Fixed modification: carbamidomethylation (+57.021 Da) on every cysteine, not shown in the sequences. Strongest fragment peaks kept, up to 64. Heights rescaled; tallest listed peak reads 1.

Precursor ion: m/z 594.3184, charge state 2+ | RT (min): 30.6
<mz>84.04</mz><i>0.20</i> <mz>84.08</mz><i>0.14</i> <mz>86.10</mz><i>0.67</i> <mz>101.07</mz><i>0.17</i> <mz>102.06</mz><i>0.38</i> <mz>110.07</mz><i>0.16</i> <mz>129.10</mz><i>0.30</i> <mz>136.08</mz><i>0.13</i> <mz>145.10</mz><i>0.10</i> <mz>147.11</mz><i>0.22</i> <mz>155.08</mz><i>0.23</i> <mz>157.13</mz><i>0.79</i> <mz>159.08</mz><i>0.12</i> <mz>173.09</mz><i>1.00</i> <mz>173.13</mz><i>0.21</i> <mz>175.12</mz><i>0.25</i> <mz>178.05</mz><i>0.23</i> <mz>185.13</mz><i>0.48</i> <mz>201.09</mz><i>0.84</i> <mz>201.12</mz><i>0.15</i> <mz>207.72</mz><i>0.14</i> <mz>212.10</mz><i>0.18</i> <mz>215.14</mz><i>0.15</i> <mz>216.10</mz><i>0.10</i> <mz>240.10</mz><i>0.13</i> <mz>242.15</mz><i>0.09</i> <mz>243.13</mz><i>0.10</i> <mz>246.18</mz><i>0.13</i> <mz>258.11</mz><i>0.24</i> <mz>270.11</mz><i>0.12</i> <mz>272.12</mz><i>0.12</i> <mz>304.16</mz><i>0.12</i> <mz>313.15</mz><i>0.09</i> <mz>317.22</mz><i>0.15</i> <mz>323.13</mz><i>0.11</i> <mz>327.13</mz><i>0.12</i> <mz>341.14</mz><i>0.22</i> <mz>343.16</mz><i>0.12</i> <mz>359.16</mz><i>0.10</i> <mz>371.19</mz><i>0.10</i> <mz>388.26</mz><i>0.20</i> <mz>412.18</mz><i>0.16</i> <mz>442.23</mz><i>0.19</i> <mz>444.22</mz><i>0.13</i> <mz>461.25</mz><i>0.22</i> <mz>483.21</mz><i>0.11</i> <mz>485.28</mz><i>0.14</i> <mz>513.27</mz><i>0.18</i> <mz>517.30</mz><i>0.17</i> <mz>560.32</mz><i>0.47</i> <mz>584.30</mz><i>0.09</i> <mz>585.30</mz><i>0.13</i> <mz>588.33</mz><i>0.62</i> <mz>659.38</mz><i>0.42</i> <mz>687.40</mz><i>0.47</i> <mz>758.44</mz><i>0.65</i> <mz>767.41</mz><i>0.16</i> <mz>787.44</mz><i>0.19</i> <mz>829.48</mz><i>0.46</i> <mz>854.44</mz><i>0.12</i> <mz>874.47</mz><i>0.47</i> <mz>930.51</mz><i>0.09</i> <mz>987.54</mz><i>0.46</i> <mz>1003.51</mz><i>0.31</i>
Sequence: AEGTAAVAEAAVK
Conf.: 0.99
Alternatives: nothing close
Modifications: none; Chemical formula: C50H86N14O19; Calculated mass: 1186.6194 Da; Mass error: +2.4 ppm; Backbone bonds with an ion: 11 of 12; Neutral mass: 1186.622 Da; Order not fixed by the main ion series: A1-E2
Peak annotations:
- imm. E-H2O, 84.04
- imm. K-NH3, 84.08
- imm. E, 102.06
- y1-H2O, 129.10
- y1, 147.11
- internal-GT, 159.08
- a2, 173.09
- b2, 201.09
- b3-H2O, 240.10
- internal-AAV, 242.15
- y2, 246.18
- b3, 258.11
- internal-AEA, 272.12
- y3, 317.22
- b4-H2O, 341.14
- internal-AEAA, 343.16
- b4, 359.16
- internal-AVAE, 371.19
- y4, 388.26
- b5-H2O, 412.18
- b6-H2O, 483.21
- y11-H2O^2, 485.28
- y5, 517.30
- y6, 588.33
- y7, 687.40
- y8, 758.44
- y9, 829.48
- y11, 987.54

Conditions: The sample material stems from Amycolatopsis mediterranei S699. The peptides result from digestion with trypsin. Instrument used: Q Exactive.